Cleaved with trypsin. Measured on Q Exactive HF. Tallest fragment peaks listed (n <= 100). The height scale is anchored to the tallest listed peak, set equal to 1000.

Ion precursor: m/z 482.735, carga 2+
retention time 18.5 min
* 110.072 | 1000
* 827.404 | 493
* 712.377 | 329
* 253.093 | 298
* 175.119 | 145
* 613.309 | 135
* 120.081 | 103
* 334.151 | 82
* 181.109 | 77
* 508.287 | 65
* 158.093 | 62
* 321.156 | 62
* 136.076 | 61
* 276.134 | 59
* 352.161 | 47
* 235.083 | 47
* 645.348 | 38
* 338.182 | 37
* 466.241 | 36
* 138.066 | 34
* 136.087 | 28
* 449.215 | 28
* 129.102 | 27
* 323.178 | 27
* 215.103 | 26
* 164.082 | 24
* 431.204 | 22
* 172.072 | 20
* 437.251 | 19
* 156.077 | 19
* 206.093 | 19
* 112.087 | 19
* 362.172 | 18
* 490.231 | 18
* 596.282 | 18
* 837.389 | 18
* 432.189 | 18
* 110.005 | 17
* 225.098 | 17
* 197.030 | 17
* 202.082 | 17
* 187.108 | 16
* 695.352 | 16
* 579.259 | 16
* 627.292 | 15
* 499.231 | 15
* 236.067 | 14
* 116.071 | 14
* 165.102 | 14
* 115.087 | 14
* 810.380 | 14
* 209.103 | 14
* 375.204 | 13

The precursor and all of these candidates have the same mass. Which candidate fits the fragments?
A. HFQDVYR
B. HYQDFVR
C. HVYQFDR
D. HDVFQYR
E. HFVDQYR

Candidate D.

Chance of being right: 99%
Fragment annotation:
175.119: y1
338.182: y2
466.241: y3
613.309: y4
712.377: y5
827.404: y6
253.093: b2
352.161: b3
499.231: b4
627.292: b5
158.093: y1-NH3
321.156: y2-NH3
449.215: y3-NH3
596.282: y4-NH3
695.352: y5-NH3
810.380: y6-NH3
235.083: b2-H2O
334.151: b3-H2O
225.098: a2
187.108: internal DV-CO
215.103: internal DV
276.134: internal FQ
362.172: internal DVF
375.204: internal VFQ
490.231: internal DVFQ
110.072: imm. H
112.087: imm. R-NH3
120.081: imm. F
136.076: imm. Y